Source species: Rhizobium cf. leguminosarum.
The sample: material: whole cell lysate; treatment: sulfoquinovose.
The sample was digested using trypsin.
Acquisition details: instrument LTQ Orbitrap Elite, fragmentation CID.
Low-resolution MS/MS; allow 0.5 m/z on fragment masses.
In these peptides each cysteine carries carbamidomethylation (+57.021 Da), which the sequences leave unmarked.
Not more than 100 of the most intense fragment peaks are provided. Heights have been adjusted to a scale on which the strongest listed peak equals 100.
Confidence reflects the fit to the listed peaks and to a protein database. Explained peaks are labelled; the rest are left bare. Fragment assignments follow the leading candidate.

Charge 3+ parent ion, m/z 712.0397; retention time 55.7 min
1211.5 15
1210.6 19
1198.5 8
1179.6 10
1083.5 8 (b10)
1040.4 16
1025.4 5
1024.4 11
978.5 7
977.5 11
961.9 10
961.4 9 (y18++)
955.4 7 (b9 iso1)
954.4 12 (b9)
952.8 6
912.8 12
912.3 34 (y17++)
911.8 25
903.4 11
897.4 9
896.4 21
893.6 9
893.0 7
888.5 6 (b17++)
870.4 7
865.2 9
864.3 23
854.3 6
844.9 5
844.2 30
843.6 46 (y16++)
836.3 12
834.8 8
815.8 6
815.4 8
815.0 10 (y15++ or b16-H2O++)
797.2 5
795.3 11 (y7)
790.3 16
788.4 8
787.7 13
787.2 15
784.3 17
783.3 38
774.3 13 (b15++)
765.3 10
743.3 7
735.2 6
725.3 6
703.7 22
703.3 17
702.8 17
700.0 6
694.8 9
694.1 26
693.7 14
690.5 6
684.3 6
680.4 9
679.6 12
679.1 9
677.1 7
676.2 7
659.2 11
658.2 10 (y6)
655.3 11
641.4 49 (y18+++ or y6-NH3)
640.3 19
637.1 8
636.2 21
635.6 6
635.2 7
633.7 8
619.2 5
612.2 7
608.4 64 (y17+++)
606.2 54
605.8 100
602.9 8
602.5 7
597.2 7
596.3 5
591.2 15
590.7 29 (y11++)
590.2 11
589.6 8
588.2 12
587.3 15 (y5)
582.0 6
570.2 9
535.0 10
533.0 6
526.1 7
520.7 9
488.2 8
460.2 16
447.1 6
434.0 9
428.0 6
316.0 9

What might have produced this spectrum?
VLVHGSVFDEANAHAVELAR - near certain